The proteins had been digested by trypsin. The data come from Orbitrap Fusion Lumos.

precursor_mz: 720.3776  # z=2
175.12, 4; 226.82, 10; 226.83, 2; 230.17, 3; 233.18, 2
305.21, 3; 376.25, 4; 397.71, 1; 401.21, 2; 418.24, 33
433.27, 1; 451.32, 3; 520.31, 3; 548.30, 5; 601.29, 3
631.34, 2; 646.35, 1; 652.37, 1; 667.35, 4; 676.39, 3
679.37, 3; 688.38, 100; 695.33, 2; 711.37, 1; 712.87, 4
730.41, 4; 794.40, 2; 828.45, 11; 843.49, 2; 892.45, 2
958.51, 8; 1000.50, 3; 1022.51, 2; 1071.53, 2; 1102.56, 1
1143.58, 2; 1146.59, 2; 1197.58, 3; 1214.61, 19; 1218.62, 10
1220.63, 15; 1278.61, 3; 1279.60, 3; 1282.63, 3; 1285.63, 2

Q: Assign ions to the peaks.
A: y1 +R at 175.12, y4 +GSV at 418.24, y6 +ID at 646.35, y8 +M(+15.99)V at 892.45, b1 +(+304.21)-A at 376.25, b2 +G at 433.27, b3 +D at 548.30, b4 +M(+15.99) at 695.33, b5 +V at 794.40, b7 +ID at 1022.51, y4-NH3 at 401.21, y8-CH4SO at 828.45, y10-CH4SO at 1000.50, b4-CH4SO at 631.34, b5-CH4SO at 730.41, b6-CH4SO at 843.49, b7-CH4SO at 958.51, b9-CH4SO at 1102.56, a3 at 520.31, precursor-CH4SO^2 at 688.38, precursor-H2O^2 at 711.37, whole tag at 305.21

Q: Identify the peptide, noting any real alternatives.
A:
* (+304.21)-AGDM(+15.99)VIDGSVR - 0.99

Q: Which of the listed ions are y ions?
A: y1, y4, y6 and y8.

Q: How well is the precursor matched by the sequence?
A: Theory gives m/z 720.3778; the error is then -0.3 ppm.

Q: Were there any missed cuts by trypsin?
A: None.

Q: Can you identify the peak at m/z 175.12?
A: Identity of m/z 175.12: y1 - the last residue (R), charge 1+.